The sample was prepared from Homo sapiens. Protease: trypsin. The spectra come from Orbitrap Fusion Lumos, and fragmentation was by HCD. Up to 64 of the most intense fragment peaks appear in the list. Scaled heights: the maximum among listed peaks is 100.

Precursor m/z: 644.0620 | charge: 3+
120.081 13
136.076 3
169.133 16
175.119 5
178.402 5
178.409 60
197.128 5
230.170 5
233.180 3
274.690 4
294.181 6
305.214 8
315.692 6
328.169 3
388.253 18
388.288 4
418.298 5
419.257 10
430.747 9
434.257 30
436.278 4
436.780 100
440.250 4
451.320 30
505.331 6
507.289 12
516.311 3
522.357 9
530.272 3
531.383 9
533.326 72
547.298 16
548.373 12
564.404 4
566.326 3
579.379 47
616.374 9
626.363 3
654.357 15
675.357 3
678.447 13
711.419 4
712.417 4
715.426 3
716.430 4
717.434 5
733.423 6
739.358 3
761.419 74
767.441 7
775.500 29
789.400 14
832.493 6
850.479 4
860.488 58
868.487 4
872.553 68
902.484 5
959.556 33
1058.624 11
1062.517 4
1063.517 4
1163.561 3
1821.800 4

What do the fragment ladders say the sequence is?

The precursor has m/z 644.0620 and charge 3+, which gives a neutral mass of 1929.164 Da.

Take water plus a proton (19.018) as the start and read the y series from the C-terminus:
y1 451.320: +432.302 = K(+304.21)
y2 522.357: +71.037 = A
y3 579.379: +57.022 = G
y4 678.447: +99.068 = V
y5 775.500: +97.053 = P
y6 872.553: +97.053 = P
From: last y ion; to: whole peptide (MH+); difference: 1057.62 = a gap of unknown composition

b series | from N-terminus | start H+ (1.007):
b1 434.257: +433.250 = E with the terminal +304.21
b2 533.326: +99.069 = V
b4 761.419: +228.093 = a gap, perhaps D + L/I, or E + V, or M + P, or N + N
b5 860.488: +99.069 = V
b6 959.556: +99.068 = V
b7 1058.624: +99.068 = V

Together the steps give [TMTpro]-EV{228.093}VVVPPVGAK[TMTpro], with each open stretch written as its mass.

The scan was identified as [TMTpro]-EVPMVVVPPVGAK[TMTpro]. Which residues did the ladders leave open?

- PM: calculated 228.093, observed 228.093
Peptide mass: 1929.162 Da (calculated).

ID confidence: very strong
Assigned peaks: {"int. VP-CO": 169.133, "int. VP": 197.128, "int. VPP": 294.181, "cleaved tag": 305.214, "int. VPM": 328.169, "y5++": 388.253, "b1": 434.257, "y6++": 436.780, "y1": 451.320, "a2": 505.331, "y2": 522.357, "b2": 533.326, "y3": 579.379, "y4": 678.447, "a4": 733.423, "b4": 761.419, "y5": 775.500, "a5": 832.493, "b5": 860.488, "y6": 872.553, "b6": 959.556, "b7": 1058.624}